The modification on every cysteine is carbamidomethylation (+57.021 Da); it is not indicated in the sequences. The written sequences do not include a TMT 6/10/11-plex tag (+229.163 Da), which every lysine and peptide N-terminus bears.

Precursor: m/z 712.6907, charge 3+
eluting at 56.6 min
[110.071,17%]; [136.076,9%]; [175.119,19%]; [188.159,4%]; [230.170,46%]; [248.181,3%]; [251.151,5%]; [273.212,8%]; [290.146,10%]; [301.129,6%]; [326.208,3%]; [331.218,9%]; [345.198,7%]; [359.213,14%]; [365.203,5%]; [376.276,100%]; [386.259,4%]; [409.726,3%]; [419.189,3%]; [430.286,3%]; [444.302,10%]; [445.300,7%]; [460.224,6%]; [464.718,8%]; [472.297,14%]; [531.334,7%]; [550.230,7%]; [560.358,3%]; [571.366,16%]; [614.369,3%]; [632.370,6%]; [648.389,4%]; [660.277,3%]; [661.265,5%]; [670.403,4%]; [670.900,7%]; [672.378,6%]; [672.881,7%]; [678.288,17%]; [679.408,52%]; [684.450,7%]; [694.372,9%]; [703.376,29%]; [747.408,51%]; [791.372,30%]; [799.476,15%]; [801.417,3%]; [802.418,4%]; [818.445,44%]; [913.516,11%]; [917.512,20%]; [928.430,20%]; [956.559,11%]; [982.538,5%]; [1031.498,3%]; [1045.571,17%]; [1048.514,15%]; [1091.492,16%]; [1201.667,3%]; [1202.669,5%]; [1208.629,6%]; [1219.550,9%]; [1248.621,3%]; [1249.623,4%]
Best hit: TLSTDAVQYHLQMEDR (99%)
Calculated monoisotopic mass: 2135.0520 Da | Intensity explained: 49% | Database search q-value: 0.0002 | Protein's organism: Mus musculus
Matched peaks:
b5 747.41
intact tag 230.17
b6 818.45
y6 791.37
y7 928.43
b7 917.51
y1 175.12
y5 678.29
b8 1045.57
immonium H 110.07
y8 1091.49
y2 290.15
b2 444.30
immonium Y 136.08
b1 331.22
y9 1219.55
y7++ 464.72
y4 550.23
b3 531.33
b9 1208.63
internal-YH 301.13
y5-NH3 661.27
internal-HL 251.15
y3 419.19
y5-H2O 660.28
b4-H2O 614.37

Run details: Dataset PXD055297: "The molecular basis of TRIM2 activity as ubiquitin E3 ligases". The study's record names Homo sapiens and Mus musculus. Recorded for this sample: method: TMT isobaric labelling, high pH reversed-phase fractionation, nanoLC-MS/MS DDA; fraction: fraction 10. Proteins were subjected to digestion with trypsin. Fragmented by HCD.